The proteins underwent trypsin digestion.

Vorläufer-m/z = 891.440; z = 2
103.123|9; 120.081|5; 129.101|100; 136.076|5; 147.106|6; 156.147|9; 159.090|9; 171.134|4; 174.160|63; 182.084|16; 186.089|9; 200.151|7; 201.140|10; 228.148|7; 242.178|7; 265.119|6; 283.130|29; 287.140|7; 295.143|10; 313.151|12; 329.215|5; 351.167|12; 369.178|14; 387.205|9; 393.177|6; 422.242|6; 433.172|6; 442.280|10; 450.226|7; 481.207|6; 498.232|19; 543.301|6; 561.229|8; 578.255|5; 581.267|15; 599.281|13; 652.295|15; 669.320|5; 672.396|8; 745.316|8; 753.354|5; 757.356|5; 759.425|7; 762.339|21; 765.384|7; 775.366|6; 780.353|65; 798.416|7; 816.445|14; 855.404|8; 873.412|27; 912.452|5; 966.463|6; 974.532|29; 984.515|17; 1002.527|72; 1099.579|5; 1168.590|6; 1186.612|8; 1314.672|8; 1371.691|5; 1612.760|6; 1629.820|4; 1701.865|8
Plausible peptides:
1. KVTITESGWPSQGQTY: firm
Modified residues: none
Monoisotopic mass: 1780.8632 Da
Intensity explained: 44%
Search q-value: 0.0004
Neutral mass: 1780.865 Da
Order taken from the database: K1-T3, I4-E6, T15-Y16
Fragment annotation:
103.123|9 (n/a); 120.081|5 (n/a); 129.101|100 (n/a); 136.076|5 (immonium Y); 147.106|6 (n/a); 156.147|9 (n/a); 159.090|9 (immonium W); 171.134|4 (n/a); 174.160|63 (n/a); 182.084|16 (n/a); 186.089|9 (n/a); 200.151|7 (n/a); 201.140|10 (n/a); 228.148|7 (n/a); 242.178|7 (n/a); 265.119|6 (y2-H2O); 283.130|29 (y2); 287.140|7 (n/a); 295.143|10 (int(PSQ-H2O)); 313.151|12 (int(PSQ)); 329.215|5 (b3); 351.167|12 (n/a); 369.178|14 (n/a); 387.205|9 (n/a); 393.177|6 (y3-H2O); 422.242|6 (n/a); 433.172|6 (n/a); 442.280|10 (n/a); 450.226|7 (n/a); 481.207|6 (n/a); 498.232|19 (int(PSQGQ)); 543.301|6 (n/a); 561.229|8 (n/a); 578.255|5 (y5-H2O); 581.267|15 (n/a); 599.281|13 (int(PSQGQT)); 652.295|15 (n/a); 669.320|5 (n/a); 672.396|8 (b6); 745.316|8 (n/a); 753.354|5 (n/a); 757.356|5 (n/a); 759.425|7 (b7); 762.339|21 (y7-H2O); 765.384|7 (n/a); 775.366|6 (n/a); 780.353|65 (y7); 798.416|7 (n/a); 816.445|14 (b8); 855.404|8 (n/a); 873.412|27 (n/a); 912.452|5 (n/a); 966.463|6 (n/a); 974.532|29 (a9); 984.515|17 (b9-H2O); 1002.527|72 (b9); 1099.579|5 (b10); 1168.590|6 (n/a); 1186.612|8 (b11); 1314.672|8 (b12); 1371.691|5 (b13); 1612.760|6 (n/a); 1629.820|4 (n/a); 1701.865|8 (n/a)